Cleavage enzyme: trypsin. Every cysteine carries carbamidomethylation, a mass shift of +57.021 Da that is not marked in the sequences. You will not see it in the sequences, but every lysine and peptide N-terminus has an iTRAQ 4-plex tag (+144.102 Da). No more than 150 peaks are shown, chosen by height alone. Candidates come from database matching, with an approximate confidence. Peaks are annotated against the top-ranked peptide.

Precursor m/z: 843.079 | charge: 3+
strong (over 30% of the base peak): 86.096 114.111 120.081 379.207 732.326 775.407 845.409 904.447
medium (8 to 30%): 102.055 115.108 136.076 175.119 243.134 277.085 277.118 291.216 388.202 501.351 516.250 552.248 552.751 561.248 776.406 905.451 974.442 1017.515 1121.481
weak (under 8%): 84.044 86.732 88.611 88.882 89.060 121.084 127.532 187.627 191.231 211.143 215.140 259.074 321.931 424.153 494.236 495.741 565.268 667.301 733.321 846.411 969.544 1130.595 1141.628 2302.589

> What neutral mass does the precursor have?
(m/z − 1.00728) × 3 = 2526.215 Da.

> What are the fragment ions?
y1: 175.119
y3: 379.207
y4: 494.236
y5: 565.268
y7: 775.407
y8: 904.447
y9: 1017.515
y10: 1130.595
b2: 388.202
b3: 516.250
b5: 732.326
b6: 845.409
b7: 974.442
b8: 1121.481
int. PI: 211.143
int. IE-CO: 215.140
int. IE: 243.134
int. EM(+15.99)-H2O: 259.074
int. EM(+15.99): 277.085
int. FE: 277.118
int. EM(+15.99)F: 424.153
immonium E-H2O: 84.044
immonium L/I: 86.096
immonium E: 102.055
immonium F: 120.081
reporter ion: 114.111
reporter ion: 115.108
immonium F+i: 121.084
y7+i: 776.406
b6+i: 846.411
y8+i: 905.451

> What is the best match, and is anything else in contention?
QDQTDIEM(+15.99)FELLEPIADGFR (confidence 0.99)